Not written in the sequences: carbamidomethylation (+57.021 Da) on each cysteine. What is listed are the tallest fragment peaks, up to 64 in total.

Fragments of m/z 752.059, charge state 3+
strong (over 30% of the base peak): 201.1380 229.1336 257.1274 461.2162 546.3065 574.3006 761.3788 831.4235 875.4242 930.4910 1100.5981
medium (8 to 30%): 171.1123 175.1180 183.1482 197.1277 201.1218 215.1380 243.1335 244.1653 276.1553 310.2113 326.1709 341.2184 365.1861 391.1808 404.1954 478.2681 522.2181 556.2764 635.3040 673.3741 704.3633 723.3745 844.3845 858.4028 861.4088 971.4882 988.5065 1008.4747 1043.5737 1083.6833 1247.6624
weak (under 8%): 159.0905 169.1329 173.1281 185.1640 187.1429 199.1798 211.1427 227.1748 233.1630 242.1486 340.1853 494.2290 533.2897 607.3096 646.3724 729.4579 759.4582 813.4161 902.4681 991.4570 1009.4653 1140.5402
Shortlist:
  APDELTLEVGDIVSVIDM(ox)PPK [uncertain, 45%]
  none of these [uncertain, 55%]
Precursor neutral mass: 2253.155 Da
Ions assigned:
171.1123 y3++
244.1653 y2
341.2184 y3
902.4681 y8
1140.5402 b11
Further peaks fit a co-eluting peptide: AVANETGAFFFLINGPEIMSK/3 at m/z 752.72, with b3 242.1486, y3 365.1861, y4 478.2681, y5 607.3096, y6 704.3633, b9 861.4088, y8 875.4242, y9 988.5065, b10 1008.4747

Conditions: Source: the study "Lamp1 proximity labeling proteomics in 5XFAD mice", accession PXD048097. The sample was sourced from Mus musculus. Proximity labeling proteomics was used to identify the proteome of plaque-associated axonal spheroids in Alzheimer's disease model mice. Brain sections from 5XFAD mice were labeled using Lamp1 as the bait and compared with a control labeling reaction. The sample: treatment: proximity labeling with Lamp1 bait. The peptides come from proteins digested with trypsin. Spectra from Q Exactive, fragmentation method HCD.